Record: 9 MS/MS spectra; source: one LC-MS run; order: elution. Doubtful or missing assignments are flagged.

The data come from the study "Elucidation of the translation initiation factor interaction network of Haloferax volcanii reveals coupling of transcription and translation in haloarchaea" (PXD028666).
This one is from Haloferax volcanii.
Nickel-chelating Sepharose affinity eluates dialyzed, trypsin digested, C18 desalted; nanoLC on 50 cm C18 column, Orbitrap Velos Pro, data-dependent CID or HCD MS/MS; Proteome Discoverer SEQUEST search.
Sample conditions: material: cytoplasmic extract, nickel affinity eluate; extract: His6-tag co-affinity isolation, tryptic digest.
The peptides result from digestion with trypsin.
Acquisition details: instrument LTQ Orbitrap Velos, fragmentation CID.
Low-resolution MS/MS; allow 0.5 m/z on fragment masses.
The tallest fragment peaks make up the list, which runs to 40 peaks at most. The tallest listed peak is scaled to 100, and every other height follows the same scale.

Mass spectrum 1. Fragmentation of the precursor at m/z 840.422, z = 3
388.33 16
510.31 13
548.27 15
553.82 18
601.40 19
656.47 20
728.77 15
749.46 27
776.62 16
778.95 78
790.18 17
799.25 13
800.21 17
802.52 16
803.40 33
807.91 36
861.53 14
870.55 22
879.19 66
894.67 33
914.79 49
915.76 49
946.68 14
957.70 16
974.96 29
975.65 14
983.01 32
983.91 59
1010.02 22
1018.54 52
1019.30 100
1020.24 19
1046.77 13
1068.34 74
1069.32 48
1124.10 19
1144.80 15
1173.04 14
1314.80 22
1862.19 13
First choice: LAAQ(deam)VAHASLSAYEDTDSQTRKR [60%]; or LAAQVAHASLSAYEDTDSQTRKR selected as M+1 [15%]
Peak identities, assuming the first:
388.33: y6 2+
553.82: y9 2+
778.95: y13 2+
879.19: y15 2+
914.79: y16 2+
983.01: y17 2+
1018.54: y18 2+
1068.34: y19 2+
1173.04: b22 2+

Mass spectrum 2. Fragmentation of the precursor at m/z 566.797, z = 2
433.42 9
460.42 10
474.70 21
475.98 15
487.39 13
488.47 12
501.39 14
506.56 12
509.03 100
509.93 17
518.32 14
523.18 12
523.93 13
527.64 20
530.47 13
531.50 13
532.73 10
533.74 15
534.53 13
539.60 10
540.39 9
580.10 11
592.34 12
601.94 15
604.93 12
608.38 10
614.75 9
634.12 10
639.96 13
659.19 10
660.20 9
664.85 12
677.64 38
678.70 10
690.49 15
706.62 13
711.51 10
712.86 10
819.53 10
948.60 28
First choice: IAQ(deam)ESDLLSR [98%]
Calculated monoisotopic mass: 1131.5772 Da
Matched intensity: 11%
Peak identities:
530.47: b5
690.49: y6
819.53: y7
948.60: y8

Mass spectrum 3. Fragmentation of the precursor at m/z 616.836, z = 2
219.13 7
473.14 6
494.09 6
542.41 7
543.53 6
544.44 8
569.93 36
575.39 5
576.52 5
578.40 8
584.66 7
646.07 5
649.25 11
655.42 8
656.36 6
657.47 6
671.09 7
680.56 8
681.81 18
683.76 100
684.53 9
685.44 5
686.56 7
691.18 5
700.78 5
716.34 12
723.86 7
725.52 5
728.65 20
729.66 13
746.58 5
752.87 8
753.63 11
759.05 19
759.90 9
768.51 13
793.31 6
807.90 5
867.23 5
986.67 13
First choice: no confident match

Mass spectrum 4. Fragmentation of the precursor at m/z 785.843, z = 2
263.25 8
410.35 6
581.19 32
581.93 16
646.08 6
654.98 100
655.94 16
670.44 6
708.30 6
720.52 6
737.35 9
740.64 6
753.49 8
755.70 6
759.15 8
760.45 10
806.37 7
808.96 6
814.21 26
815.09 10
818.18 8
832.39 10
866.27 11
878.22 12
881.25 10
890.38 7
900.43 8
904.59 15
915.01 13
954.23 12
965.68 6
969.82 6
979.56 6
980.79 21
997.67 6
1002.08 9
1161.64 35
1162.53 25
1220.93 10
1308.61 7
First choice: unknown

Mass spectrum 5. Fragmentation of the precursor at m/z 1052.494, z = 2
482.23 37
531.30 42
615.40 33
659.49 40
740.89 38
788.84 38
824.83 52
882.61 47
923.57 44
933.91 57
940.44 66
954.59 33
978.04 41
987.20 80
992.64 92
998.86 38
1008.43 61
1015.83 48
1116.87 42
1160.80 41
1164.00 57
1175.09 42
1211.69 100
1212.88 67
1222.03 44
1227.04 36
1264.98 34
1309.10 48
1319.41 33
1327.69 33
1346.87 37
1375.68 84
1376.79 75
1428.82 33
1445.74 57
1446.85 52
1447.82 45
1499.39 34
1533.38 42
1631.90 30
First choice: IETGTLNPGDNVSFQPSDVGG [80%]
Peak identities:
531.30: y6
615.40: b6
659.49: y7
992.64: y10
1211.69: b12
1212.88: b12 isotope
1375.68: y14
1376.79: y14 isotope
1445.74: b14
1446.85: b14 isotope

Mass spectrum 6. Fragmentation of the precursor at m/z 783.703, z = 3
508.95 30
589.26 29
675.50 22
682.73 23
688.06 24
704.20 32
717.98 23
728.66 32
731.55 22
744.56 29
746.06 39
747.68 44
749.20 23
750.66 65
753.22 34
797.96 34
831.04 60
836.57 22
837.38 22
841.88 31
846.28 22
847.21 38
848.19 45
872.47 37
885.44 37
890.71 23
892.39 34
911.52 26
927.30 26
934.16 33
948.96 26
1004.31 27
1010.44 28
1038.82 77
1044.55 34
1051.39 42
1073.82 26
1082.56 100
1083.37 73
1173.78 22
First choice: GKSGFEFAYVMDN(deam)LAEERER [65%]
Peak identities:
589.26: y4
682.73: b18 3+
753.22: b7
872.47: y14 2+
1010.44: y16 2+
1038.82: y17 2+
1082.56: y18 2+

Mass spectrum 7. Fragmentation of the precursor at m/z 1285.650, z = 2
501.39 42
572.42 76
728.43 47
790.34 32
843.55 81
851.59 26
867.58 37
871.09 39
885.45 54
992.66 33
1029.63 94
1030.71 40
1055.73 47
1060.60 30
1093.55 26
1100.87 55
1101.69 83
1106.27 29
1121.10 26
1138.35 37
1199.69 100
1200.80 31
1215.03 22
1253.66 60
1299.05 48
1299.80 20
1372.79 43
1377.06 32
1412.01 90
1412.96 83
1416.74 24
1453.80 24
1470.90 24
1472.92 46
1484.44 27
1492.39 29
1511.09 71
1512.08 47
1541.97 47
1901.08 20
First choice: MITGASQADNAVLVVAADDGVAPQTR [90%]
Calculated monoisotopic mass: 2569.2806 Da
Matched intensity: 51%
Peak identities:
501.39: y4
572.42: y5
728.43: y7
843.55: y8
1029.63: y10
1030.71: y10 isotope
1060.60: b11
1199.69: y12
1200.80: y12 isotope
1412.01: y14
1412.96: y14 isotope
1453.80: b15-NH3
1470.90: b15
1511.09: y15
1512.08: y15 isotope
1541.97: b16

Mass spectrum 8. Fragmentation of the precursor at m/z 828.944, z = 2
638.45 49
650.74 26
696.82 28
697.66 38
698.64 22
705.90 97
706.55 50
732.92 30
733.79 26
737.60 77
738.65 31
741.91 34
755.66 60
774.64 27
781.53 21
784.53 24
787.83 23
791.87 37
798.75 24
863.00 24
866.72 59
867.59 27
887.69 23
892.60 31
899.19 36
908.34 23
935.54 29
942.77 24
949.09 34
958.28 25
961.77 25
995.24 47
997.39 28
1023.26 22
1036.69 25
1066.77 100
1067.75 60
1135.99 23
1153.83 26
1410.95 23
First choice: PRLASIVESLSEQVE [99%]
Calculated monoisotopic mass: 1655.8730 Da
Matched intensity: 38%
Peak identities:
638.45: b6
737.60: b7
738.65: b7 isotope
755.66: b14 2+
866.72: b8
867.59: b8 isotope
935.54: b9-H2O
1066.77: b10
1067.75: b10 isotope
1153.83: b11
1410.95: b13

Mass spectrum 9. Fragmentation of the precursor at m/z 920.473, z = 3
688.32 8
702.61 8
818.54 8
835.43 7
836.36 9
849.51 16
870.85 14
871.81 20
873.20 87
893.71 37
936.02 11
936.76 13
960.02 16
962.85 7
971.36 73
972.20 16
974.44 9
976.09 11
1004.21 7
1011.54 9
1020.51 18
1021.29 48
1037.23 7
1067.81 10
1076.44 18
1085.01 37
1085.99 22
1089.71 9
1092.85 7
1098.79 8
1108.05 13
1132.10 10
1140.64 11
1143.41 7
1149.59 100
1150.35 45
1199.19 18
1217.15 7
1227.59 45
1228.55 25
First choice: AAYGVEQVAEAAEFGAVEHLLLLDSR selected as M+1 [50%]; or AAYGVEQ(deam)VAEAAEFGAVEHLLLLDSR [30%]
Peak identities, assuming the first:
818.54: b8 or y23 3+
835.43: y15 2+
870.85: y16 2+
873.20: y24 3+
971.36: y18 2+
1020.51: y19 2+
1085.01: y20 2+
1089.71: b11
1143.41: b12-NH3
1149.59: y21 2+
1227.59: y23 2+